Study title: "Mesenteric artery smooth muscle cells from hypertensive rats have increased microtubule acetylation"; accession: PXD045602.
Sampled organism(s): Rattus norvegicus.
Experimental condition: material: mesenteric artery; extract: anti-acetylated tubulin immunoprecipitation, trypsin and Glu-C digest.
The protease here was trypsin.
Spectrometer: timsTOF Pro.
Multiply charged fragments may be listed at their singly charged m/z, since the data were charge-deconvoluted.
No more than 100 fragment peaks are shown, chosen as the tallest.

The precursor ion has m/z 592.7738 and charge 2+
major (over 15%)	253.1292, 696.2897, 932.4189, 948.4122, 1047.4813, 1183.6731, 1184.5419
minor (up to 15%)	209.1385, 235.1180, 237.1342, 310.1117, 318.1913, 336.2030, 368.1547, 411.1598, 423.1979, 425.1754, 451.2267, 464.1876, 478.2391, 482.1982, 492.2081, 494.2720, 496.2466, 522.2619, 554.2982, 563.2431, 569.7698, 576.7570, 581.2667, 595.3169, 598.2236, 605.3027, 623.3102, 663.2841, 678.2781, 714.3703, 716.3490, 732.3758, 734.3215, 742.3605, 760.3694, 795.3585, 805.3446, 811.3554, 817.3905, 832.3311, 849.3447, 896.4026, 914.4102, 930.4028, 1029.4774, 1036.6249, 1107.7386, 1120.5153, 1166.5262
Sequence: HVVDATHGDPH, 0.99
Calculated monoisotopic mass: 1183.5370 Da; Precursor error: -3.4 ppm; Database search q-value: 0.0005; From protein: Glutamyl endopeptidase (sspA, P0C1U8); Location: 119-129; Peptide ends: one end was not made by the enzyme
Annotated peaks: a2 at 209.14, y2-H2O at 235.12, b2 at 237.13, y2 at 253.13, internal HGD at 310.11, b3-H2O at 318.19, b3 at 336.20, y3 at 368.15, internal THGD at 411.16, y4 at 425.18, b4 at 451.23, a5 at 494.27, b5 at 522.26, a6 at 595.32, b6-H2O at 605.30, b6 at 623.31, y6 at 663.28, a7 at 732.38, y7 at 734.32, b7-H2O at 742.36, b7 at 760.37, b8 at 817.39, y8 at 849.34, b9-H2O at 914.41, y9-H2O at 930.40, b9 at 932.42, y9 at 948.41, b10 at 1029.48, y10 at 1047.48, p at 1184.54